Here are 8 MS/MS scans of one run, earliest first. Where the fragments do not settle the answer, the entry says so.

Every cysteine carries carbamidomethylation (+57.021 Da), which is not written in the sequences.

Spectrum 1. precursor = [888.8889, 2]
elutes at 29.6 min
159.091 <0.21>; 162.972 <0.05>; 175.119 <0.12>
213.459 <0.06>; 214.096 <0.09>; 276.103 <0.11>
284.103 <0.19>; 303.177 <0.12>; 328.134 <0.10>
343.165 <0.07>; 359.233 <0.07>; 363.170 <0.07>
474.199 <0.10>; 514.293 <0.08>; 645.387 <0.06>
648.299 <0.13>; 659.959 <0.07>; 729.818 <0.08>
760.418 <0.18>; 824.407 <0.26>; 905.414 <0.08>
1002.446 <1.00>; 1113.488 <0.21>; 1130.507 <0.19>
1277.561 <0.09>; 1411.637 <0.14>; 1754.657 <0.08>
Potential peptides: {"WNPTM(ox)QPQESEEQR picked at isotope +1": "90%"}
Monoisotopic mass: 1774.7581 Da
Ion assignments: y8 1002.446; y9-NH3 1113.488; imm W 159.091; b2-NH3 284.103; y9 1130.507; y12-CH4SO 1411.637; y5 648.299; y1 175.119; y2 303.177; internal-M(ox)Q 276.103; internal-PTM(ox)Q 474.199; y12-NH3 2+ 729.818

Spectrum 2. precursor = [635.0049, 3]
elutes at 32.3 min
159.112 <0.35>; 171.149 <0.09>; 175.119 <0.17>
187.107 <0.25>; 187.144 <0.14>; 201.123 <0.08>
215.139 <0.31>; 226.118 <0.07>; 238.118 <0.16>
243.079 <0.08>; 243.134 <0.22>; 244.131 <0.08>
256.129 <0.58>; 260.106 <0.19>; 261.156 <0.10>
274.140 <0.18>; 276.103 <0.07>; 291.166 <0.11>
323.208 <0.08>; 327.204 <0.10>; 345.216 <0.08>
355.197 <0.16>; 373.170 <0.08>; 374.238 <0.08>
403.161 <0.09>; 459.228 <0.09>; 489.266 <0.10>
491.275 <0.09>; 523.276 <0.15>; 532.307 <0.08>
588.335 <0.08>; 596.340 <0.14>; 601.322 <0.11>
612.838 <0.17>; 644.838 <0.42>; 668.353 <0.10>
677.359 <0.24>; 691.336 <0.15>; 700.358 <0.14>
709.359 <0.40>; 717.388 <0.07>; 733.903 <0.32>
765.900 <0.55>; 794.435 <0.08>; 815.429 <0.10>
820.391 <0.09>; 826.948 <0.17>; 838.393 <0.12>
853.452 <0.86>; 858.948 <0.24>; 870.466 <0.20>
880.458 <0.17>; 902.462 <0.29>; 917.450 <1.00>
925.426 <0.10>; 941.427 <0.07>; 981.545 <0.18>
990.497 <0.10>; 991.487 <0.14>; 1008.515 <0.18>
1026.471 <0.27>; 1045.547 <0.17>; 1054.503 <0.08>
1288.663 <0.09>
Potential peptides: {"MR(me)ALESLFSMIHQGIR": "30%", "other": "70%"}
Ion assignments: y13 2+ 765.900; y11 2+ 644.838; y12 2+ 709.359; y1 175.119; y12-H2O 2+ 700.358; y10 2+ 601.322; b7 815.429; y11 1288.663; y3 345.216

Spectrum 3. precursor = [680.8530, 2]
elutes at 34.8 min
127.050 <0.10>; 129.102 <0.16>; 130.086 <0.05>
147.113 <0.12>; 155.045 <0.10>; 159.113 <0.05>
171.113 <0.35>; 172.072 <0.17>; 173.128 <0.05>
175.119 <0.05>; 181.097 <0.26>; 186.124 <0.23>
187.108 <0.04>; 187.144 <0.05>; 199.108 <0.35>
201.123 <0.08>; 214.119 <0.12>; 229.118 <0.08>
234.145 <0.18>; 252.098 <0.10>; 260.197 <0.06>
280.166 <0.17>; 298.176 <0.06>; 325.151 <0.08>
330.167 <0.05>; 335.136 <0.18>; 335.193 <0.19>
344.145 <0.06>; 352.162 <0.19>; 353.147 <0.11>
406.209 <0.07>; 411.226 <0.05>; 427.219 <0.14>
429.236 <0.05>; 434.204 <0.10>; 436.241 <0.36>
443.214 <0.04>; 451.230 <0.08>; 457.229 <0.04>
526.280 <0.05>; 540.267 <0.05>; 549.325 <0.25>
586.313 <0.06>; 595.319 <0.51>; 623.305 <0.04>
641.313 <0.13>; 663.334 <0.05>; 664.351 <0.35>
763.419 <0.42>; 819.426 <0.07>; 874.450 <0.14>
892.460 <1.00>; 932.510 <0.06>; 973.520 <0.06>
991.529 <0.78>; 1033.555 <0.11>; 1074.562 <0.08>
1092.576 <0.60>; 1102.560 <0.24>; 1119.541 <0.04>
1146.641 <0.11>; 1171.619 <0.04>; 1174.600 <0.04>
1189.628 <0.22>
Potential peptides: no peptide assigned

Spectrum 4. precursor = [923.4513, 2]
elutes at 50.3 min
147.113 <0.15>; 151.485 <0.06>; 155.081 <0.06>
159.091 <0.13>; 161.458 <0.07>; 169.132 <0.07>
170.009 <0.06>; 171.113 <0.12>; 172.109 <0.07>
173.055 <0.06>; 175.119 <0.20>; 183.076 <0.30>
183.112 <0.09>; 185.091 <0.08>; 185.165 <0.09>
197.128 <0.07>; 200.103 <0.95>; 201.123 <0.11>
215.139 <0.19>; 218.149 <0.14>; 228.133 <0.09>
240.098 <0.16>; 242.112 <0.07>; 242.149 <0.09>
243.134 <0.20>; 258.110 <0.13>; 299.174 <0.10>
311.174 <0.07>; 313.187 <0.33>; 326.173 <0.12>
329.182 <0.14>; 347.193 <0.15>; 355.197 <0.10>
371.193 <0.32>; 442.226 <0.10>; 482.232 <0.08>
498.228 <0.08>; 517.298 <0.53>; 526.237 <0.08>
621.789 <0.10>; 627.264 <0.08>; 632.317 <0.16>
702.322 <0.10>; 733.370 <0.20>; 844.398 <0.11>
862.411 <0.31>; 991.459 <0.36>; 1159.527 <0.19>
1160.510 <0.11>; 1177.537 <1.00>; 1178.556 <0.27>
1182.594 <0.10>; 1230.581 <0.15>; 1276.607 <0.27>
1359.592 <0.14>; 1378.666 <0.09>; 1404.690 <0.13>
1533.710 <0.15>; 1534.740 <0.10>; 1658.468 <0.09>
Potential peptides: not identified

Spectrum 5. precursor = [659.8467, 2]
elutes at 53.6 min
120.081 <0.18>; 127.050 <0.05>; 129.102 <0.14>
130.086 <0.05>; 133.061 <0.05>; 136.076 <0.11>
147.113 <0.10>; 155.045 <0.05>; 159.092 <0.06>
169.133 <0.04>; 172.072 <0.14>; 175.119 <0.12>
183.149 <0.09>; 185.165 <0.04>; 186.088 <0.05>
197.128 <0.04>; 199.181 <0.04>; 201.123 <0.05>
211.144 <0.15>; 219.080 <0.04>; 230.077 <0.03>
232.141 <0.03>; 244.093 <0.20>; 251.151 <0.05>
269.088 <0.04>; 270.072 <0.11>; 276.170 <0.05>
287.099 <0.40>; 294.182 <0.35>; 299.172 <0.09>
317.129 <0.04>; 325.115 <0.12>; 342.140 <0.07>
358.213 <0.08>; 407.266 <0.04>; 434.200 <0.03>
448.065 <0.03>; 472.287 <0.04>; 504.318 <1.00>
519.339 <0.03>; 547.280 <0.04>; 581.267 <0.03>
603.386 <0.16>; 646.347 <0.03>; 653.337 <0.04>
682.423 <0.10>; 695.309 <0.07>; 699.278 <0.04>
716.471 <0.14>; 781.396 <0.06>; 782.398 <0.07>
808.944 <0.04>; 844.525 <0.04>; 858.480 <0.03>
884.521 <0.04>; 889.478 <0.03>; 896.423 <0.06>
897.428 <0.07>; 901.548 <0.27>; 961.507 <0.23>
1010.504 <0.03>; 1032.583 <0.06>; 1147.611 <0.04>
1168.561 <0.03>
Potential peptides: {"DQLPFAVIGSDR picked at isotope +1": "80%", "other": "20%"}
Ion assignments: y9 961.507; b2 244.093; imm F 120.081; y1 175.119; y5 547.280; y4 434.200; y6 646.347

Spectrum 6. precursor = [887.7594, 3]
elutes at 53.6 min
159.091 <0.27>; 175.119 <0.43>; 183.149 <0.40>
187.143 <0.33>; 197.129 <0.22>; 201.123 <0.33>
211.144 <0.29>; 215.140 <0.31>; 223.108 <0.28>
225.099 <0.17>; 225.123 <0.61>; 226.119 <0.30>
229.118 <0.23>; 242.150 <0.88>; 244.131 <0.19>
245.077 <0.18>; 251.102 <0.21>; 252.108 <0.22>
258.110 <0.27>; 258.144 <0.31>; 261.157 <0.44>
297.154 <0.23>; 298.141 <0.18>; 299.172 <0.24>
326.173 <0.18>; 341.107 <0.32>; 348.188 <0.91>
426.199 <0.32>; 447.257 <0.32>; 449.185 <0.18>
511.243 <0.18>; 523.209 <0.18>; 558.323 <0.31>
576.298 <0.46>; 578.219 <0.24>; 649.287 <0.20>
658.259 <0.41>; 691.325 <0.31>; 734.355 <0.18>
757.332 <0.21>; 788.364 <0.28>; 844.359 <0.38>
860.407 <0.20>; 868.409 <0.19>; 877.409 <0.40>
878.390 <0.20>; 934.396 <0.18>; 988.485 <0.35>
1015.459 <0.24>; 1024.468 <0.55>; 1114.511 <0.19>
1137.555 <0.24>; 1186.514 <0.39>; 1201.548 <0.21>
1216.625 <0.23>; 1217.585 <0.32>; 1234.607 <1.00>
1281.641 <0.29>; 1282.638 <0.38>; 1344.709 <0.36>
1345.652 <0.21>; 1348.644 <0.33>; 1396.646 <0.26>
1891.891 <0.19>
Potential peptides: no confident match

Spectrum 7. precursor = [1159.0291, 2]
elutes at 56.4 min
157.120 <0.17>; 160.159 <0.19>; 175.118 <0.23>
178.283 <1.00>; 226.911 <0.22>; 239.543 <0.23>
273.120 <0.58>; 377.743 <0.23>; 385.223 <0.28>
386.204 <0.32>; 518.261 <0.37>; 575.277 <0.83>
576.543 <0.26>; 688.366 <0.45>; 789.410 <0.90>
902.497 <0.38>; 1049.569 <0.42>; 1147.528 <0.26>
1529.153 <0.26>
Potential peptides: {"SGQYSEDEGWQFITLGDQQK picked at isotope +1": "90%"}
Monoisotopic mass: 2315.0342 Da
Ion assignments: y7 789.410; y5 575.277; b3 273.120; y6 688.366; y9 1049.569; y8 902.497; y4 518.261; y3-NH3 386.204; y3-H2O 385.223

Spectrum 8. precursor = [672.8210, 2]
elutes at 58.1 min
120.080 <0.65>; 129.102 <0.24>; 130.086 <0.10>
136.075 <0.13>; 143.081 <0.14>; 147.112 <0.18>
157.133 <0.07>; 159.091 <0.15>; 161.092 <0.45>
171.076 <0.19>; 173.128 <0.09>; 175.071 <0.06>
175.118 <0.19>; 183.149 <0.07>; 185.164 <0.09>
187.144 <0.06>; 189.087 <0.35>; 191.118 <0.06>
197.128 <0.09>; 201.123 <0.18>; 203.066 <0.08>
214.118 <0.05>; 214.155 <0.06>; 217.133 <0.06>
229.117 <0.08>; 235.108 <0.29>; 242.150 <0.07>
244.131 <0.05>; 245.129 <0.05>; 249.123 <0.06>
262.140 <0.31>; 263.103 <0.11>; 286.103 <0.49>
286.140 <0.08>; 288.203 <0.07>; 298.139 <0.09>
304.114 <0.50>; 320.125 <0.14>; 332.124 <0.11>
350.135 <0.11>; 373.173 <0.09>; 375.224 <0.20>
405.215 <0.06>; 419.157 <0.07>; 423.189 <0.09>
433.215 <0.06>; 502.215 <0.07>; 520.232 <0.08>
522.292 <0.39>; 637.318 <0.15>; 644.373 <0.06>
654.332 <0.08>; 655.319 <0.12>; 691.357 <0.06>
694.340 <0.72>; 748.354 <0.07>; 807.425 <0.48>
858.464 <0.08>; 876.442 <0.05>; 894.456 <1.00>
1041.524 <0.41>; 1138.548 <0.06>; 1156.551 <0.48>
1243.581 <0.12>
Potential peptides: {"TSN(deam)FSLGN(deam)FLDK": "99%"}
Monoisotopic mass: 1343.6245 Da
Ion assignments: y8 894.456; y6 694.340; imm F 120.080; b3 304.114; b3-H2O 286.103; y10 1156.551; y7 807.425; a2 161.092; y9 1041.524; y4 522.292; b2 189.087; y2 262.140; internal-FS 235.108; y1-H2O 129.102; y3 375.224; b2-H2O 171.076; y1 147.112; internal-SL 201.123; y5 637.318; internal-GN(deam)F 320.125; y11 1243.581; internal-SN(deam)F-H2O 332.124; internal-N(deam)F 263.103; internal-SN(deam)F 350.135; y1-NH3 130.086; internal-SL-CO 173.128; internal-SLGN(deam) 373.173; internal-LGN(deam) 286.140; internal-LD 229.117; internal-SN(deam) 203.066; internal-FSLG 405.215; internal-SN(deam)-CO 175.071; y10-H2O 1138.548; y2-H2O 244.131; y8-H2O 876.442

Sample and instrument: Enzymatic digestion was performed using trypsin. For these measurements the instrument was Orbitrap Fusion Lumos.